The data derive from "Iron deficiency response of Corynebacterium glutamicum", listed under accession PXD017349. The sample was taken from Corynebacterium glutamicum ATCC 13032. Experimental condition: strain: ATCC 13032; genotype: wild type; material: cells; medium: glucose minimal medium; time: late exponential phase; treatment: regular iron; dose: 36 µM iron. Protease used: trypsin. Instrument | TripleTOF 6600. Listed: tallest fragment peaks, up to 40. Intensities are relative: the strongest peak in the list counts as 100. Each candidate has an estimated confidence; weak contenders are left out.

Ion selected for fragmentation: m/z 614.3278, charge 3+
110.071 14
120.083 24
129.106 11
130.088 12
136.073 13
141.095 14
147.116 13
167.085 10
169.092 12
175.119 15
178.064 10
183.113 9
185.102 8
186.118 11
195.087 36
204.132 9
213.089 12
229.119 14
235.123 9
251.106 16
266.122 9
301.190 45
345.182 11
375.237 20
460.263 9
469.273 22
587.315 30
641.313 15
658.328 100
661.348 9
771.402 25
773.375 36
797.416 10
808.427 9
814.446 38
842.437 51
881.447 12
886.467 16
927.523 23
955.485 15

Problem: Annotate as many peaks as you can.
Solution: 175.119 (y1) | 375.237 (y3) | 587.315 (y5) | 773.375 (y7) | 886.467 (y8) | 771.402 (b7) | 842.437 (b8) | 235.123 (b4-NH3++) | 814.446 (a8) | 213.089 (internal PD) | 229.119 (internal DL)

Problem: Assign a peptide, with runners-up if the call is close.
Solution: RLSEGDLAIIDAPDLSR (very strong)

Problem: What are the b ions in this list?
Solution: b7 and b8.

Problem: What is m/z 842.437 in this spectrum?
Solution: mz=842.437; ion=b8; description=the first 8 residues (RLSEGDLA), charge 1+

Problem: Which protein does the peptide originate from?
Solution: SteA-like C-terminal domain-containing protein (Cgl1415, Q8NQL9), residues 32 to 48.

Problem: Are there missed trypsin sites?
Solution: Total missed: 1 (after R1).